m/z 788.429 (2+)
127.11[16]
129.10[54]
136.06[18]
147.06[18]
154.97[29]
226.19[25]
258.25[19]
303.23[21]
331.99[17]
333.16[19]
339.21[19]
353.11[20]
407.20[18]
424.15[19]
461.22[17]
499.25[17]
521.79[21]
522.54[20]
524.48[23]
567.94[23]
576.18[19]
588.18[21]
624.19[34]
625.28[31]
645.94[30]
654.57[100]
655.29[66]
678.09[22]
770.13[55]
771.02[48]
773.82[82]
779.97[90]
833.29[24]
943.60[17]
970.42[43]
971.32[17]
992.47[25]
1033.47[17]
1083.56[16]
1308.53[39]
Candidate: GPLPQIHSTALQGEK (prob. 0.99)
PTMs: none; Formula: C69H114N20O22; Monoisotopic mass: 1574.8417 Da; Explained intensity: 36%; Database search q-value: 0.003; Source protein: acetyl-CoA carboxylase (acaca.S, A0A1L8H7I7); Residues: 834-848; Organism: Xenopus laevis; Neutral mass: 1574.843 Da; Order taken from the database: G1-P2, P4-Q5, S8-L11, G13-E14
Peak assignments:
ion	m/z
y(1)	147.06
y(3)	333.16
y(4)	461.22
y(8)	833.29
y(9)	970.42
y(10)	1083.56
y(12)	1308.53
y(12)^2+	654.57
b(2)	154.97
y(1)-18	129.10
y(12)-18^2+	645.94
b(6)-18	588.18
a(2)	127.11
y(9) iso1	971.32

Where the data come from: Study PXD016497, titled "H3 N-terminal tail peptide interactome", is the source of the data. The sample was taken from Xenopus laevis. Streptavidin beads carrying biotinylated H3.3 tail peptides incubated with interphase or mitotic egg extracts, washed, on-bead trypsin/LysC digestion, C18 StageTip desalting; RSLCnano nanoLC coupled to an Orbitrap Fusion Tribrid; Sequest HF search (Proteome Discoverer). Sample conditions: material: egg extract; extract: biotinylated H3.3 N-terminal tail peptide pull-down, streptavidin beads. Protein digestion was performed with trypsin. Acquired with HCD fragmentation. Low-resolution MS/MS; allow 0.5 m/z on fragment masses.